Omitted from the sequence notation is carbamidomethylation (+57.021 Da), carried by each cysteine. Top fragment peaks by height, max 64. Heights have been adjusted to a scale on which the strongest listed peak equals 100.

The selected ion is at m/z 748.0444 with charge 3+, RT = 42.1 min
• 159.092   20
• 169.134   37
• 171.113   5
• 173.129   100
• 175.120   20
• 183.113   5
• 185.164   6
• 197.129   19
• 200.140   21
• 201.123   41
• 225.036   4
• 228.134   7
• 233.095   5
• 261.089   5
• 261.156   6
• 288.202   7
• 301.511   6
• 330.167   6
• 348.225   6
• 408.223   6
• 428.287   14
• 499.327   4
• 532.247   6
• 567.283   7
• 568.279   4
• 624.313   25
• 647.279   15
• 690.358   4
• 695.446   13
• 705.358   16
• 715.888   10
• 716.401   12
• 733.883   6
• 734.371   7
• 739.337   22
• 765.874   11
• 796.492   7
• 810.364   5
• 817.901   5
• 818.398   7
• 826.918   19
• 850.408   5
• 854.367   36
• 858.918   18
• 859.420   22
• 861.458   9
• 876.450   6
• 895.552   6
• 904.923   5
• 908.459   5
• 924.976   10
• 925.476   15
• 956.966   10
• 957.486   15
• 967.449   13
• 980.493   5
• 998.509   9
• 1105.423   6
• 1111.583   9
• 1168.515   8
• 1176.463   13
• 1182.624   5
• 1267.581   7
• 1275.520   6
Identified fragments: y2 +NK = 261.156 | y3 +F = 408.223 | y6 +PAE = 705.358 | y7 +R = 861.458 | y8 +H = 998.509 | y9 +L = 1111.583 | y10 +A = 1182.624 | y13^2 +SNM(+15.99) = 765.874 | y14^2 +W = 858.918 | y15^2 +V = 908.459 | y16^2 +P = 956.966 | b2 +SL = 201.123 | b3 +E = 330.167 | b14^2 = 817.901 | y8-H2O = 980.493 | y13-CH4SO^2 = 733.883 | y14-CH4SO^2 = 826.918 | y14-NH3^2 = 850.408 | y15-CH4SO^2 = 876.450 | y16-CH4SO^2 = 924.976 | b2-H2O = 183.113 | a2 = 173.129 | imm. W = 159.092 | b14^2 iso1 = 818.398 | y14^2 iso1 = 859.420 | y16-CH4SO^2 iso1 = 925.476
Proposed sequence: SLEPVWSNM(+15.99)ALHRPAEFNK (99%)
Molecular formula: C100H152N28O29S
Theoretical neutral mass: 2241.1001 Da
Explained intensity: 47%
Precursor neutral mass: 2241.111 Da
Stretches of unproven order: S1-L2, S7-M9, A15-E16, N18-K19

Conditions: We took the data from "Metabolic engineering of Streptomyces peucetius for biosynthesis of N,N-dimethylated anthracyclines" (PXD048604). The analysed material came from Streptomyces peucetius subsp. caesius. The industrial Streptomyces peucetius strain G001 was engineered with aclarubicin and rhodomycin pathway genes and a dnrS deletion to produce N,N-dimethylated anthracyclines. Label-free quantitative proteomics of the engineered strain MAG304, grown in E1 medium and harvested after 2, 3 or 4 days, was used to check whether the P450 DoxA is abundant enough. Cleaved with trypsin. Setup: Q Exactive HF, HCD.